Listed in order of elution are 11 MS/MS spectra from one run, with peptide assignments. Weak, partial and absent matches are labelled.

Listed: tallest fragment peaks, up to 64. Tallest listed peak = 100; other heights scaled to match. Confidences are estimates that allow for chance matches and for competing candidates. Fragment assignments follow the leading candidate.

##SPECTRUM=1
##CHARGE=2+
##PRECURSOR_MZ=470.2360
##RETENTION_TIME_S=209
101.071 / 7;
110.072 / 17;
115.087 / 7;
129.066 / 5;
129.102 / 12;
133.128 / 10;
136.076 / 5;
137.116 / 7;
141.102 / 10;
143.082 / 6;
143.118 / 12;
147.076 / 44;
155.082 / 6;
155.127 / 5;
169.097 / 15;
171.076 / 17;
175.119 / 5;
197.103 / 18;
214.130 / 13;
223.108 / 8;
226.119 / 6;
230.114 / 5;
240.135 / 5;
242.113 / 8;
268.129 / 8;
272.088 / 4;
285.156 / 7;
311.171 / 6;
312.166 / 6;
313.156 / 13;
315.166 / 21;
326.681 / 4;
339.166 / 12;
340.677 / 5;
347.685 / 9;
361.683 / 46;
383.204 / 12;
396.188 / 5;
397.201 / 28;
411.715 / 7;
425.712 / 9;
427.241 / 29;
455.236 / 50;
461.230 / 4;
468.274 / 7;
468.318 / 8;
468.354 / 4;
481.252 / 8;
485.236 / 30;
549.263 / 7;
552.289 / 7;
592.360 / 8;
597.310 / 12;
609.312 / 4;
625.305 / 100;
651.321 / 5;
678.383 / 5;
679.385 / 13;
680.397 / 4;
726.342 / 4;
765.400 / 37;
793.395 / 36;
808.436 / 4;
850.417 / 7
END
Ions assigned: 678.383 y6; 765.400 y7; 383.204 y7 2+; 129.102 y1-H2O; 461.230 precursor-H2O 2+; 136.076 Y immonium
Putative peptide: [Carbamyl]-MSSYLPAK (confidence 80%)

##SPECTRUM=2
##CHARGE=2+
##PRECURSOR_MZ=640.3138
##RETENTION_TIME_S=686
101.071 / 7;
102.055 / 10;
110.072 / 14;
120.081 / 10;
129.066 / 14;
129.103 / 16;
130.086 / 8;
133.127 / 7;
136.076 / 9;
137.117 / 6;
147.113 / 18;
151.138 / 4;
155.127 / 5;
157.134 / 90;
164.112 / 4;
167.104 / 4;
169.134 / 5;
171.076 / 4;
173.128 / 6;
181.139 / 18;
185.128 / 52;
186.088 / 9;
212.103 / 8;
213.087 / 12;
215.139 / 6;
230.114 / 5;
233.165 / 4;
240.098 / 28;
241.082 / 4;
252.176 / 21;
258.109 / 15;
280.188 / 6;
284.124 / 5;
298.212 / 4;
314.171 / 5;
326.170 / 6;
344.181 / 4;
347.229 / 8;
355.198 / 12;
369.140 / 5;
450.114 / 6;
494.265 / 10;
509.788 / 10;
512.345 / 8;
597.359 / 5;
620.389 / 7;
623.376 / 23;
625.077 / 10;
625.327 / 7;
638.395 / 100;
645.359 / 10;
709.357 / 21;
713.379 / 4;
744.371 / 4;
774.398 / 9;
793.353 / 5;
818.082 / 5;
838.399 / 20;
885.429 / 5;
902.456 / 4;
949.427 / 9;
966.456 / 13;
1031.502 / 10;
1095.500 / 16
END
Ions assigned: 147.113 y1; 347.229 y3; 494.265 y4; 709.357 y6; 838.399 y7; 966.456 y8; 1095.500 y9; 185.128 b2; 314.171 b3; 129.103 y1-H2O; 130.086 y1-NH3; 645.359 y6-CH4SO; 774.398 y7-CH4SO; 902.456 y8-CH4SO; 949.427 y8-NH3; 1031.502 y9-CH4SO; 157.134 a2; 101.071 Q immonium; 102.055 E immonium
Putative peptide: AIEQESQM[Oxidation]SLK (confidence 99%)

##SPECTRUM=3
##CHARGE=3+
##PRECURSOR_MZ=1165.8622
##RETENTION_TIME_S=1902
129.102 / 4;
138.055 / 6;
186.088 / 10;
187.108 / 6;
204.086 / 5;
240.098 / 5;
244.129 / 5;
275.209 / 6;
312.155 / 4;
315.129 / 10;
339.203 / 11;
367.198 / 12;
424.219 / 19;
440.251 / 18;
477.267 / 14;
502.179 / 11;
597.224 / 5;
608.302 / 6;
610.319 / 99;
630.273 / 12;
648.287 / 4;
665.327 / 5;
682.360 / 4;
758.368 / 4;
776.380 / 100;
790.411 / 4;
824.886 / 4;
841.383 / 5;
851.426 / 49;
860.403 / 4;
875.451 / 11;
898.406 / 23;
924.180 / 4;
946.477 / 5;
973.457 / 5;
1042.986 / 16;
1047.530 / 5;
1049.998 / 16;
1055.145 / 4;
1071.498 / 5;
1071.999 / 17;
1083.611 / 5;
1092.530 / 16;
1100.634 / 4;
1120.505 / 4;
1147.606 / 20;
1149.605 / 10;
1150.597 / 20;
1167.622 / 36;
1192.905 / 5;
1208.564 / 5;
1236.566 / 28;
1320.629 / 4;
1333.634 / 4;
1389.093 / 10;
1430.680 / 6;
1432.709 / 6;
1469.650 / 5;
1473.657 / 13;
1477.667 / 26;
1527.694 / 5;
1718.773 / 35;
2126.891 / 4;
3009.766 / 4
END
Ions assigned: 275.209 y2; 477.267 y4; 776.380 y7; 875.451 y8; 946.477 y9; 1047.530 y10; 1320.629 y13; 824.886 y16 2+; 860.403 y17 2+; 1049.998 y21 2+; 1469.650 y30 2+; 186.088 b2; 315.129 b3; 129.102 y1-H2O; 187.108 y3-NH3 2+; 758.368 y7-H2O; 1430.680 y14-H2O; 597.224 b6-NH3; 312.155 internal PVD; 502.179 internal PSDSD; 630.273 internal PSDSDK
Putative peptide: NAEQNGPVDGQGDNPGPQAAEQGTDTAVPSDSDKK isolated at M+1 (confidence 85%)

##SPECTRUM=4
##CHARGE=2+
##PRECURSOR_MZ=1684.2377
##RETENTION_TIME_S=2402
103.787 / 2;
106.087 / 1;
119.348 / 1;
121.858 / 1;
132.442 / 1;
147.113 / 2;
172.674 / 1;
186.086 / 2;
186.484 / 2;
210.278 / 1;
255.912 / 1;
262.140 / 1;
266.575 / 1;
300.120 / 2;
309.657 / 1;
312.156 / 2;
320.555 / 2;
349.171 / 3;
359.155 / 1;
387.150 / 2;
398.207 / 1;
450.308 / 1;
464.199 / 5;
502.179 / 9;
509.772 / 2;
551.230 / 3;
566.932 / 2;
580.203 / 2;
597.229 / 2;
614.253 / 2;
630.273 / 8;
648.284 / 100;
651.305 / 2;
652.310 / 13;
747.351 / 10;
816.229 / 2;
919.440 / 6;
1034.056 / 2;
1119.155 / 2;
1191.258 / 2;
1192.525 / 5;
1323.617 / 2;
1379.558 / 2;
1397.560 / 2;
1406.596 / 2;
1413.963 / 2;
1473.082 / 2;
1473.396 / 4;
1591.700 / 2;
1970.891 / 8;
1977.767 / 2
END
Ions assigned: 147.113 y1; 262.140 y2; 349.171 y3; 464.199 y4; 551.230 y5; 648.284 y6; 747.351 y7; 919.440 y9; 1192.525 y12; 1591.700 y16; 1970.891 y20; 186.086 b2; 614.253 b6; 630.273 y6-H2O; 597.229 b6-NH3; 1379.558 b14-NH3; 300.120 internal PSD; 312.156 internal PVD; 387.150 internal PSDS; 502.179 internal PSDSD
Putative peptide: NAEQNGPVDGQGDNPGPQAAEQGTDTAVPSDSDK isolated at M+1 (confidence 85%)

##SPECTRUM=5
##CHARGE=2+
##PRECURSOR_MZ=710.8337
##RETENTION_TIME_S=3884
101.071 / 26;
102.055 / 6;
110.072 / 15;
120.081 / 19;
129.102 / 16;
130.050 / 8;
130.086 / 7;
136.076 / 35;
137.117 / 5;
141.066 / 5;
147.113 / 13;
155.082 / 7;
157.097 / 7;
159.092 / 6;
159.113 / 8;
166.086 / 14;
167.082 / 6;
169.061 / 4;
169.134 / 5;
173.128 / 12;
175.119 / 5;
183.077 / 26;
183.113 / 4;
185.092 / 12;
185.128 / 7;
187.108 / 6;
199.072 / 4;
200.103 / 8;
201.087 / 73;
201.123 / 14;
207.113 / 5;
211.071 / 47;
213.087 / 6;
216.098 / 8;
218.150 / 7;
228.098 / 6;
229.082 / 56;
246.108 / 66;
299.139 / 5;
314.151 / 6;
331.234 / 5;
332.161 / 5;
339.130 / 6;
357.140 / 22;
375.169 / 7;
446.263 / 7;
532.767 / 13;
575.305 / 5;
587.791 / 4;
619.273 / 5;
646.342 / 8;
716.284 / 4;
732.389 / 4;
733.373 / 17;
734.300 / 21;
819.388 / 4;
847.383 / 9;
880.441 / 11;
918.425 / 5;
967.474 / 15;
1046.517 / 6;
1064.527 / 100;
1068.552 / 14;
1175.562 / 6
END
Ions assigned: 147.113 y1; 218.150 y2; 331.234 y3; 446.263 y4; 575.305 y5; 646.342 y6; 733.373 y7; 880.441 y8; 967.474 y9; 1064.527 y10; 532.767 y10 2+; 229.082 b2; 357.140 b3; 129.102 y1-H2O; 130.086 y1-NH3; 201.123 y2-NH3; 1046.517 y10-H2O; 1175.562 y11-NH3; 587.791 y11-H2O 2+; 211.071 b2-H2O; 339.130 b3-H2O; 130.050 a1; 201.087 a2; 157.097 internal PS-CO; 167.082 internal PS-H2O; 185.092 internal PS; 185.128 internal IA; 200.103 internal AQ; 314.151 internal PSF-H2O; 332.161 internal PSF; 619.273 internal PSFSAE; 101.071 Q immonium; 102.055 E immonium; 120.081 F immonium
Putative peptide: [Acetyl]-DAQPSFSAEDIAK (confidence 99%)

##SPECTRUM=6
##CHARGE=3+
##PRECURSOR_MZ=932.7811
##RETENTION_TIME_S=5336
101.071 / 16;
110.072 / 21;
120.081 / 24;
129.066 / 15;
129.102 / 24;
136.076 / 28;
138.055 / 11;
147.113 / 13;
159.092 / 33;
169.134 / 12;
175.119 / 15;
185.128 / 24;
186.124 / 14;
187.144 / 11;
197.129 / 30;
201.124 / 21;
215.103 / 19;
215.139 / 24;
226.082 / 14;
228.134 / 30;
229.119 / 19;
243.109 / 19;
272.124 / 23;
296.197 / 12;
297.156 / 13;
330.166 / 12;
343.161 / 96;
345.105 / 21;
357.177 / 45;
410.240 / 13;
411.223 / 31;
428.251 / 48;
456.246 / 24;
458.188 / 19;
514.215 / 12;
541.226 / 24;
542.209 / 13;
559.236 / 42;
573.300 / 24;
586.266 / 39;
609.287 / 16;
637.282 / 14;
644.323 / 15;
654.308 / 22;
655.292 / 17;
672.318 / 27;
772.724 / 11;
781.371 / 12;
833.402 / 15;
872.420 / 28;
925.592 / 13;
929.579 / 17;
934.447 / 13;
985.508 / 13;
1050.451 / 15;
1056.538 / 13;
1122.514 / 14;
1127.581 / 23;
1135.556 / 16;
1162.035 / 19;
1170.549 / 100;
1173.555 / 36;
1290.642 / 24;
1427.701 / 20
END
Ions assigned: 175.119 y1; 573.300 y5; 872.420 y8; 985.508 y9; 1056.538 y10; 1127.581 y11; 1290.642 y12; 1427.701 y13; 1170.549 y22 2+; 129.066 b2; 228.134 b3; 343.161 b4; 456.246 b5; 1162.035 y22-NH3 2+; 101.071 a2; 428.251 a5; 272.124 internal GVD; 110.072 H immonium; 136.076 Y immonium
Putative peptide: AGVDLPDDEGNTALHYAALGNQPEATR isolated at M+1 (confidence 90%)

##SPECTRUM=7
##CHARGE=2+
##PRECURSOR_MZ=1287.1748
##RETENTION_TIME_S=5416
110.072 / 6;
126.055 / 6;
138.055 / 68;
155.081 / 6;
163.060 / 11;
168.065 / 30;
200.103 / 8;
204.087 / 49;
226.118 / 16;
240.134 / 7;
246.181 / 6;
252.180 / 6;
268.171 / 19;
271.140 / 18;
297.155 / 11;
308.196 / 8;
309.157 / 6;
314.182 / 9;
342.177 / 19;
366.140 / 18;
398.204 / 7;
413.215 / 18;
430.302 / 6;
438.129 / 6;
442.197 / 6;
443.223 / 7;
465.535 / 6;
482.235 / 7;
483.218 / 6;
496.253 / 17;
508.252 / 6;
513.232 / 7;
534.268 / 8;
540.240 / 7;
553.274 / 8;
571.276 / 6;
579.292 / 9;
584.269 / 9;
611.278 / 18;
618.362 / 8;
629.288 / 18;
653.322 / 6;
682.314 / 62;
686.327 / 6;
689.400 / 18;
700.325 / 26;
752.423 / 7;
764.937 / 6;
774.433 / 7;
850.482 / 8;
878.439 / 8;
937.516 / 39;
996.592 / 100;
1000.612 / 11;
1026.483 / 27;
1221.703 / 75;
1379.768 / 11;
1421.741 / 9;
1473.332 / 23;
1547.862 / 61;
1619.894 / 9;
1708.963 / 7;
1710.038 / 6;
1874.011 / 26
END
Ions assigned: 246.181 y2; 430.302 y4; 618.362 y6; 689.400 y7; 996.592 y10; 1221.703 y13; 1379.768 y15; 1547.862 y17; 774.433 y17 2+; 1874.011 y21; 937.516 y21 2+; 200.103 b3; 271.140 b4; 342.177 b5; 413.215 b6; 700.325 b9; 1026.483 b13; 496.253 b7-H2O; 553.274 b8-H2O; 682.314 b9-H2O; 314.182 a5; 155.081 internal PG; 226.118 internal PAG; 240.134 internal APA; 297.155 internal APAG; 308.196 internal PPL
Putative peptide: GAAAAATGQ[Deamidated]PGTAPAGTPGAPPLAGMAIVK (confidence 90%)

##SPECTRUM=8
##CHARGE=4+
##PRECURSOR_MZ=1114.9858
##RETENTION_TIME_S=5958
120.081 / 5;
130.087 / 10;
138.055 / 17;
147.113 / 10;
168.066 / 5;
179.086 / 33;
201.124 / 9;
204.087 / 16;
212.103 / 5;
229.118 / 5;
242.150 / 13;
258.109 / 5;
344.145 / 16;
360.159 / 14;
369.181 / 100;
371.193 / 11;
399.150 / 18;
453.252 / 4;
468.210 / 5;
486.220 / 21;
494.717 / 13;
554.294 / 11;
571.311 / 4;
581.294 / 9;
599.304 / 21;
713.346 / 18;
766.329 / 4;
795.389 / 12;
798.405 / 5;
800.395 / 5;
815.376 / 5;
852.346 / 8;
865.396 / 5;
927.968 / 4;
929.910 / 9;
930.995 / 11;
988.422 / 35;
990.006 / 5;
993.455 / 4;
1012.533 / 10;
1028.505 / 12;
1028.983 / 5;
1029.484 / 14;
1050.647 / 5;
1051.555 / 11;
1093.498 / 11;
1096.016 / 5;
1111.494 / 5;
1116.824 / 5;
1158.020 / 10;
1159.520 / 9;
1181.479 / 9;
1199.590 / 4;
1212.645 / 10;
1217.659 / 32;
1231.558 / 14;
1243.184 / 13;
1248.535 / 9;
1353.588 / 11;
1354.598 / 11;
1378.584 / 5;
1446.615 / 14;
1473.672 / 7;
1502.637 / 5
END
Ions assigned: 147.113 y1; 988.422 y8; 494.717 y8 2+; 815.376 y13 2+; 993.455 y16 2+; 1028.983 y17 2+; 1093.498 y18 2+; 1158.020 y19 2+; 1231.558 y20 2+; 1353.588 y22 2+; 1446.615 y24 2+; 1248.535 y32 3+; 242.150 b3; 371.193 b4; 486.220 b5; 599.304 b6; 713.346 b7; 1111.494 b11; 130.087 y1-NH3; 468.210 b5-H2O; 581.294 b6-H2O; 571.311 a6; 344.145 internal VED; 399.150 internal PADD; 120.081 F immonium; 1029.484 y17 2+ M+1
Putative peptide: AAVEDINPADDPNNQGEDEFEEAEQVREENLPDENEEQK isolated at M+1 (confidence 90%)

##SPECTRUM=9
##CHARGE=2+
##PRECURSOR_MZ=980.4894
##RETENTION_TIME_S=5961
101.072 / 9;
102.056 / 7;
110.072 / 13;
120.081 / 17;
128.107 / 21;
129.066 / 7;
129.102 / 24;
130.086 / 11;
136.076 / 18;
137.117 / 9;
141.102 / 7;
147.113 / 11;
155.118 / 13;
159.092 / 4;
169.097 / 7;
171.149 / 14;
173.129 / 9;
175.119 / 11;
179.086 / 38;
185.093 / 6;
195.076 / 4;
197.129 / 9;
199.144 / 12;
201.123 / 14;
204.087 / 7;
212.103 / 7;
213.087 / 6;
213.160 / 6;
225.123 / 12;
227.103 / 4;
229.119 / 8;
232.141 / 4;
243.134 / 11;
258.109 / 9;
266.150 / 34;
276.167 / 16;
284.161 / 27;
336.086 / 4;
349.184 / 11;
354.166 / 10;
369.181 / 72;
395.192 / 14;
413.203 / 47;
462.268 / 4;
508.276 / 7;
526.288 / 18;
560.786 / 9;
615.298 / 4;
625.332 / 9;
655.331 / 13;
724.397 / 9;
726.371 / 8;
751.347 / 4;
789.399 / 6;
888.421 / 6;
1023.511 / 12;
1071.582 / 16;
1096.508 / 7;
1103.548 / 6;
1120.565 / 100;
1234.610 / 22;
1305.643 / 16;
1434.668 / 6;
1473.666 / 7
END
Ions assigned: 175.119 y1; 349.184 y3; 462.268 y4; 625.332 y5; 724.397 y6; 1023.511 y9; 1120.565 y10; 560.786 y10 2+; 1234.610 y11; 1305.643 y12; 284.161 b2; 413.203 b3; 526.288 b4; 655.331 b5; 726.371 b6; 266.150 b2-H2O; 395.192 b3-H2O; 508.276 b4-H2O; 1103.548 b10-H2O; 128.107 a1; 173.129 internal LS-CO; 185.093 internal PS; 201.123 internal LS; 212.103 internal NP; 225.123 internal EL-H2O; 243.134 internal EL; 258.109 internal QE; 101.072 Q immonium; 102.056 E immonium; 136.076 Y immonium
Putative peptide: [Acetyl]-LQELEANPPSDVYLSSR (confidence 99%)

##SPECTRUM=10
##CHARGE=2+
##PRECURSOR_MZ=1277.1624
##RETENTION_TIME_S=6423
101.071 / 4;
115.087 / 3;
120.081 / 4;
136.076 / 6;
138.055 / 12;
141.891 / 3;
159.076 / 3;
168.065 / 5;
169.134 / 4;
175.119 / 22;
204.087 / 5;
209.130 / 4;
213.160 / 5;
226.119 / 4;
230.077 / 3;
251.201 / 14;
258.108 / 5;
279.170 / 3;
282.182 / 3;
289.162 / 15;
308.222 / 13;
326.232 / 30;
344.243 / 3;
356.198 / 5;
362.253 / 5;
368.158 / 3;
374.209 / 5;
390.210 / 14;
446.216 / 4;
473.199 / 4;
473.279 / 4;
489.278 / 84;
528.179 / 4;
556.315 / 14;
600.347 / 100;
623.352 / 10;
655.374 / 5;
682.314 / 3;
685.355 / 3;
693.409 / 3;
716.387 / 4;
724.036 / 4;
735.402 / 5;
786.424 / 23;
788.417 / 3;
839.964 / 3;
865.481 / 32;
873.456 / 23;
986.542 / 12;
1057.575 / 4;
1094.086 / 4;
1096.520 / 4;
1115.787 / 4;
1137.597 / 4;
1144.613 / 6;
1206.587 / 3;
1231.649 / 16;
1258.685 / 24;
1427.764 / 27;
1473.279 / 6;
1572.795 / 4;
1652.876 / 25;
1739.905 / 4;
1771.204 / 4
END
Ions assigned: 175.119 y1; 289.162 y3; 390.210 y4; 600.347 y6; 786.424 y7; 873.456 y8; 986.542 y9; 1057.575 y10; 1144.613 y11; 1231.649 y12; 1427.764 y14; 1652.876 y16; 1739.905 y17; 213.160 b2; 685.355 b7; 282.182 b3-H2O; 159.076 internal SA; 226.119 internal PQ; 258.108 internal EQ; 473.199 internal EQQS; 101.071 Q immonium
Putative peptide: IVSAGEQQSPQPVSSALSWPITGGR isolated at M+1 (confidence 90%)

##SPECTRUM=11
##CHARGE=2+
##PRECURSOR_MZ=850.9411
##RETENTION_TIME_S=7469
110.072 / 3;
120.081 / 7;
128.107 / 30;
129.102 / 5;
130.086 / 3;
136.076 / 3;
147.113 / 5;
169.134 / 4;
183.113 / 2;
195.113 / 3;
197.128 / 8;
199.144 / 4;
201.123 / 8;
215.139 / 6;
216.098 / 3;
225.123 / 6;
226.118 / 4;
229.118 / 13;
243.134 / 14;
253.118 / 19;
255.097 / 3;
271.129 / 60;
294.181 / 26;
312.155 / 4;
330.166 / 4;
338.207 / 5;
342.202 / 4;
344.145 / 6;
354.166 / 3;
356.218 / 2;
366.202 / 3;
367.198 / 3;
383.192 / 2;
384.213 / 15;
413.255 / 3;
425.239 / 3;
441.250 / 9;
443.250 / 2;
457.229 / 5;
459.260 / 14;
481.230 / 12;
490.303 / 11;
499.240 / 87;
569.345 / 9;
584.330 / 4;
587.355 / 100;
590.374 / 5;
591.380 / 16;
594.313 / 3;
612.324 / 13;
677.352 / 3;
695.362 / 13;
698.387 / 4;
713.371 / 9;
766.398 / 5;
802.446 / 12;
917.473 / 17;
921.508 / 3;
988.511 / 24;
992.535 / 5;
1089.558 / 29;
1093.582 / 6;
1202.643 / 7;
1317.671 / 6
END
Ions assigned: 147.113 y1; 294.181 y2; 490.303 y4; 587.355 y5; 802.446 y7; 917.473 y8; 988.511 y9; 1089.558 y10; 1202.643 y11; 1317.671 y12; 271.129 b2; 384.213 b3; 499.240 b4; 612.324 b5; 713.371 b6; 129.102 y1-H2O; 130.086 y1-NH3; 698.387 y6-NH3; 253.118 b2-H2O; 366.202 b3-H2O; 481.230 b4-H2O; 594.313 b5-H2O; 695.362 b6-H2O; 766.398 b7-H2O; 128.107 a1; 243.134 a2; 356.218 a3; 584.330 a5; 169.134 internal PV-CO; 195.113 internal PP; 197.128 internal PV; 201.123 internal DL-CO; 215.139 internal LT; 216.098 internal SQ; 226.118 internal QP; 229.118 internal DL; 312.155 internal DLT-H2O; 330.166 internal DLT; 342.202 internal LDL; 344.145 internal DLD; 441.250 internal PPVF; 443.250 internal LDLT; 457.229 internal DLDL; 120.081 F immonium
Putative peptide: [Acetyl]-LDLDLTADSQPPVFK (confidence 99%)

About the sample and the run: The sample is from Homo sapiens. Sample details: strain: SH-SY5Y; material: cells; genotype: tetracycline-inducible TrkA expression, induced; treatment: NGF, unstimulated control (SILAC mix); method: Q Exactive, triple SILAC labelling; extract: whole proteome, fractionated; silac time points: 0, 24, 48 h; fraction: F3. enzyme=trypsin. Fragmentation type: HCD.